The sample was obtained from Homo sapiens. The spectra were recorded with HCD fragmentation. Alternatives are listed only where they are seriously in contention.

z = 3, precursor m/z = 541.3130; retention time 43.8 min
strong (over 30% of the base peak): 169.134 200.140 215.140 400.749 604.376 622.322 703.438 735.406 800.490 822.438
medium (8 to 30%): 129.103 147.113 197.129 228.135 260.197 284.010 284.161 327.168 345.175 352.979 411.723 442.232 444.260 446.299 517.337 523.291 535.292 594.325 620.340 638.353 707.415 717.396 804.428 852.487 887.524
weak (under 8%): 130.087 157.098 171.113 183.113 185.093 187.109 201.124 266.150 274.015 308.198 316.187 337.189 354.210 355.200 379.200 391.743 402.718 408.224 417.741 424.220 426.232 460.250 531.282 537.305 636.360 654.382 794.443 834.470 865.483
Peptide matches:
- KYSVGSLSPVSASVLK (0.99)
Modified residues: none | Calculated mass: 1620.9087 Da | Matched intensity: 67% | Bond coverage: 11 of 15 | Protein: Protein DBF4 homolog A (DBF4, Q9UBU7) | Protein positions: 352-367 | Organism: Homo sapiens | Precursor neutral mass: 1620.917 Da
Peak identities: 147.113 -> y1 | 260.197 -> y2 | 446.299 -> y4 | 517.337 -> y5 | 703.438 -> y7 | 800.490 -> y8 | 400.749 -> y8 2+ | 887.524 -> y9 | 444.260 -> y14 3+ | 379.200 -> b3 | 535.292 -> b5 | 622.322 -> b6 | 735.406 -> b7 | 822.438 -> b8 | 411.723 -> b8 2+ | 460.250 -> b9 2+ | 129.103 -> y1-H2O | 130.087 -> y1-NH3 | 215.140 -> y4-NH3 2+ | 391.743 -> y8-H2O 2+ | 717.396 -> b7-H2O | 804.428 -> b8-H2O | 402.718 -> b8-H2O 2+ | 594.325 -> a6 | 707.415 -> a7 | 794.443 -> a8 | 157.098 -> int. VG | 169.134 -> int. PV-CO | 183.113 -> int. SL-H2O | 185.093 -> int. SP | 187.109 -> int. SV | 197.129 -> int. PV | 201.124 -> int. SL | 266.150 -> int. SPV-H2O | 284.161 -> int. SPV | 355.200 -> int. PVSA | 442.232 -> int. PVSAS